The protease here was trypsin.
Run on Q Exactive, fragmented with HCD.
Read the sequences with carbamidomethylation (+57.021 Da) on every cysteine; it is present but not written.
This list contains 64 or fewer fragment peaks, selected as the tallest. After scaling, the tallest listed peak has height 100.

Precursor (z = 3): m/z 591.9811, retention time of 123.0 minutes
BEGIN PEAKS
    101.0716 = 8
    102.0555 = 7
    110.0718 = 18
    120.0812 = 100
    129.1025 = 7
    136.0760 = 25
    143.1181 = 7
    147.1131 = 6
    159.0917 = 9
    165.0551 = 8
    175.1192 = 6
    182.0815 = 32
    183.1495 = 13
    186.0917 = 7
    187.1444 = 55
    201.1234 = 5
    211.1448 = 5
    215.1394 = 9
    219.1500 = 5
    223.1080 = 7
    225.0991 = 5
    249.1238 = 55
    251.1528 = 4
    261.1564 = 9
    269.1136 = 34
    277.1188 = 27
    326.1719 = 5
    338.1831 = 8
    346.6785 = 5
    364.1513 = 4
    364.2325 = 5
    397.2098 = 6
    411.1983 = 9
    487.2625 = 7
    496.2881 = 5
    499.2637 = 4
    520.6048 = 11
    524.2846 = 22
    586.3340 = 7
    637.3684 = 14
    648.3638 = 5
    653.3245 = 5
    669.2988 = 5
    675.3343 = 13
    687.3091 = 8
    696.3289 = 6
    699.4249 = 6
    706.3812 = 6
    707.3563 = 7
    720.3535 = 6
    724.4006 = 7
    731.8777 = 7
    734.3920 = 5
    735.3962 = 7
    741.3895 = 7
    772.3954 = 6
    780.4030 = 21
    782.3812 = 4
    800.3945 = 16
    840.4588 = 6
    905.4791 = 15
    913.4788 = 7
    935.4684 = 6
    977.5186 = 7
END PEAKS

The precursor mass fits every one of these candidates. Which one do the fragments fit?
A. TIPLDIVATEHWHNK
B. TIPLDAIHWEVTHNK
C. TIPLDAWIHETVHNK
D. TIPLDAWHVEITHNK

Candidate D: TIPLDAWHVEITHNK.

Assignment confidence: firm
Ions assigned: {"147.1131": "y1", "261.1564": "y2", "499.2637": "y4", "741.3895": "y6", "840.4588": "y7", "977.5186": "y8", "675.3343": "y11 2+", "731.8777": "y12 2+", "780.4030": "y13 2+", "520.6048": "y13 3+", "215.1394": "b2", "129.1025": "y1-H2O", "187.1444": "a2", "326.1719": "int PLD", "397.2098": "int PLDA", "102.0555": "Imm-E", "110.0718": "Imm-H", "159.0917": "Imm-W"}